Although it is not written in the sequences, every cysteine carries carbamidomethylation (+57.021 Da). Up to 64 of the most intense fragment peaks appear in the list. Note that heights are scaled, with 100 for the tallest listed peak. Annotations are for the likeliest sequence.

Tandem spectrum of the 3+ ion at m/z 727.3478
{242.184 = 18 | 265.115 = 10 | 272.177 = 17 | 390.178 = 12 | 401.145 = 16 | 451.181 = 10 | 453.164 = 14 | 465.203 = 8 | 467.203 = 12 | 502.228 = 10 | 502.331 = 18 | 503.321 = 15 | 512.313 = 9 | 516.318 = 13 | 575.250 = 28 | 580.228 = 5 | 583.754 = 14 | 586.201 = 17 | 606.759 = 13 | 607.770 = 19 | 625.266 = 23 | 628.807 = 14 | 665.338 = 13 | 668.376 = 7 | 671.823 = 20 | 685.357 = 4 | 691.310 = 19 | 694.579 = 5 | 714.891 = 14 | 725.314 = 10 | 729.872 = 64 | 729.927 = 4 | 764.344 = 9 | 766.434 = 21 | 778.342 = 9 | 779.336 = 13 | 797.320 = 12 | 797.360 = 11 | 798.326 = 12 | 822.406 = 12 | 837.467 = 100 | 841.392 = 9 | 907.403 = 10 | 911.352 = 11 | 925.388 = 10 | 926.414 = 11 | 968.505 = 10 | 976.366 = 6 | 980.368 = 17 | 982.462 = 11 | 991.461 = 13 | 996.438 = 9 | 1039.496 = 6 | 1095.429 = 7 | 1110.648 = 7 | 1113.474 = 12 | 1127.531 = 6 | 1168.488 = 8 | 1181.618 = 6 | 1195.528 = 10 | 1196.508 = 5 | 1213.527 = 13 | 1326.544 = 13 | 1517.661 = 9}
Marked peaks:
- y7, 837.467
- y6, 766.434
- y4, 502.331
- y2-H2O, 242.184
- b12++, 606.759
- b8-NH3, 779.336
- b13-NH3, 1326.544
- b7, 725.314
- y8, 968.505
- b9-H2O, 907.403
- b9, 925.388
- b8-H2O, 778.342
- b10, 996.438
Proposed peptide: SLDNAHSAEADTMATYEILK
Est. probability: 90%
Close rivals: -
Mods: none | Molecular formula: C92H146N24O35S | Theoretical neutral mass: 2179.0103 Da | Precursor error: +5.2 ppm | Intensity explained: 29% | Bond coverage: 7 of 19 | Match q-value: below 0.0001 | Protein match: DNA polymerase-3 subunit epsilon (SAMN05444388_102568, A0A1M5JK56) | Residues: 147-166 | Residues the ladder does not order: S1-S7, A8-E9, D11-T12, T15-Y16, E17-K20

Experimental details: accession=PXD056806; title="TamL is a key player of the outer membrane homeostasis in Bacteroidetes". Source species: Flavobacterium johnsoniae. Sample details: medium: CYE medium. For digestion, trypsin was used. Source instrument: timsTOF Pro.